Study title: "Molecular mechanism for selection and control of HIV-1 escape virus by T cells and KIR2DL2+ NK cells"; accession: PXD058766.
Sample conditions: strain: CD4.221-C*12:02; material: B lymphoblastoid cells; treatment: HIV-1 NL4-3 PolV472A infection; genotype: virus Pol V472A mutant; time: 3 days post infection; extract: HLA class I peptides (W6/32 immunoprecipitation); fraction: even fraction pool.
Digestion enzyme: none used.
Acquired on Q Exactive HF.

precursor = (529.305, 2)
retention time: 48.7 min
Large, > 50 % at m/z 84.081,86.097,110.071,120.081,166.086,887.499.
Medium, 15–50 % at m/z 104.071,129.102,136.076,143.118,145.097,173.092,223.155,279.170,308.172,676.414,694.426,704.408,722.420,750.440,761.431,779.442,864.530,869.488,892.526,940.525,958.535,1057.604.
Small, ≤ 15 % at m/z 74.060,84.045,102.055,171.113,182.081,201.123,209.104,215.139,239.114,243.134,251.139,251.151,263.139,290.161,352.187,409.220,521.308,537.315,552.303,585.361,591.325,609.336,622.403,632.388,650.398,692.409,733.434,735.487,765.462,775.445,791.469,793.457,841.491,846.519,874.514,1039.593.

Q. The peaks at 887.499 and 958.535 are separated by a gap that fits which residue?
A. Taking the difference yields 71.036, in agreement with alanine (A), residue mass 71.037.

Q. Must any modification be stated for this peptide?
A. The answer is no.

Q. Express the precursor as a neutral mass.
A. Result 1056.595 Da; calc: (m/z − 1.00728) × 2.

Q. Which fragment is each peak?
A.
  74.060 imm T
  84.045 imm E-H2O
  84.081 imm K-NH3
  86.097 imm L/I
  102.055 imm E
  110.071 imm H
  120.081 imm F
  143.118 a2
  166.086 y1
  171.113 b2
  209.104 internal AH
  215.139 internal IE-CO
  239.114 internal HT
  243.134 internal IE
  279.170 y2
  290.161 b3-H2O
  308.172 b3
  409.220 b4
  537.315 b5
  622.403 a6
  632.388 b6-H2O
  650.398 b6
  750.440 y6
  761.431 b7-H2O
  779.442 b7
  864.530 a8
  869.488 y7-H2O
  874.514 b8-H2O
  887.499 y7
  892.526 b8
  940.525 y8-H2O
  958.535 y8
  1057.604 precursor

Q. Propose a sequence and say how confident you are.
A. VAHTKIELF [99%]

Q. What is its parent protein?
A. Ubiquitin carboxyl-terminal hydrolase 9X (USP9X, Q93008, Homo sapiens), residues 927 to 935.

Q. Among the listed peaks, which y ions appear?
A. y1, y2, y6, y7 and y8.

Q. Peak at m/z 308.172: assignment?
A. The peak at m/z 308.172 comes from b3, that is, the first 3 residues (VAH), charge 1+.

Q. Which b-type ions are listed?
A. b2, b3, b4, b5, b6, b7 and b8.